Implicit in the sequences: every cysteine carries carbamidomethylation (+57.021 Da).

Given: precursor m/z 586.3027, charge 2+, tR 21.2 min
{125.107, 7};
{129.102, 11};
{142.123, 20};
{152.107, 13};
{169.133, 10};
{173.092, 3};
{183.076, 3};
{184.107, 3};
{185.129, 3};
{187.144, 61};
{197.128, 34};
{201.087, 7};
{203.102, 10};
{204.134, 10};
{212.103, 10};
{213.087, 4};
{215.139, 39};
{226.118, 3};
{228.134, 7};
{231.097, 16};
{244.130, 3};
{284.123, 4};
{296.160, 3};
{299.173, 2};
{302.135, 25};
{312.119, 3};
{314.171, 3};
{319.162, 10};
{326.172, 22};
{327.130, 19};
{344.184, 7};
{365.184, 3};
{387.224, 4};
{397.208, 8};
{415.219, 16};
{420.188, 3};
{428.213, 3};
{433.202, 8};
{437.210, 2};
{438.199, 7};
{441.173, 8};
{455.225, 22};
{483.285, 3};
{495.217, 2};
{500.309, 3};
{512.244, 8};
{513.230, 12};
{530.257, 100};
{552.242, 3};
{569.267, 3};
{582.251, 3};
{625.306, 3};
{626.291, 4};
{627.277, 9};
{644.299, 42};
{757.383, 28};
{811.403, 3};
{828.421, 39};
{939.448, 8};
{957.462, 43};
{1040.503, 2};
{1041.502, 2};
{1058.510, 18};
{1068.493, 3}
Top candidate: LTEALNPNDKG - 99%
Theoretical neutral mass: 1170.5881 Da | Explained intensity: 86% | Protein match: Bifunctional uridylyltransferase/uridylyl-removing enzyme (glnD, Q8X8Y6) | Location: 880-890 | Species: Escherichia coli
Identified fragments: {"EA-CO internal": 173.09, "EA-H2O internal": 183.08, "NP-CO internal": 184.11, "AL internal": 185.13, "a2": 187.14, "b2-H2O": 197.13, "EA internal": 201.09, "TE-CO internal": 203.10, "y2": 204.13, "NP internal": 212.10, "TE-H2O internal": 213.09, "b2": 215.14, "LN internal": 228.13, "TE internal": 231.10, "DK internal": 244.13, "EAL-H2O internal": 296.16, "ALN internal": 299.17, "y3-NH3": 302.14, "EAL internal": 314.17, "y3": 319.16, "b3-H2O": 326.17, "PND internal": 327.13, "b3": 344.18, "a4": 387.22, "b4-H2O": 397.21, "b4": 415.22, "EALN internal": 428.21, "y4": 433.20, "NPND internal": 441.17, "PNDK internal": 455.23, "y5-H2O": 512.24, "y5-NH3": 513.23, "y5": 530.26, "y6-H2O": 626.29, "y6-NH3": 627.28, "y6": 644.30, "y7": 757.38, "y8": 828.42, "y9-H2O": 939.45, "y9": 957.46, "y10-H2O": 1040.50, "y10-H2O isotope": 1041.50, "y10": 1058.51}

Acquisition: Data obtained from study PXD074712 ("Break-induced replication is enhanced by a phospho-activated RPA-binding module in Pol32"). The study's record names Escherichia coli and Saccharomyces cerevisiae. The proteins underwent trypsin digestion. Instrument used: Orbitrap Exploris 480. Fragmentation used: HCD.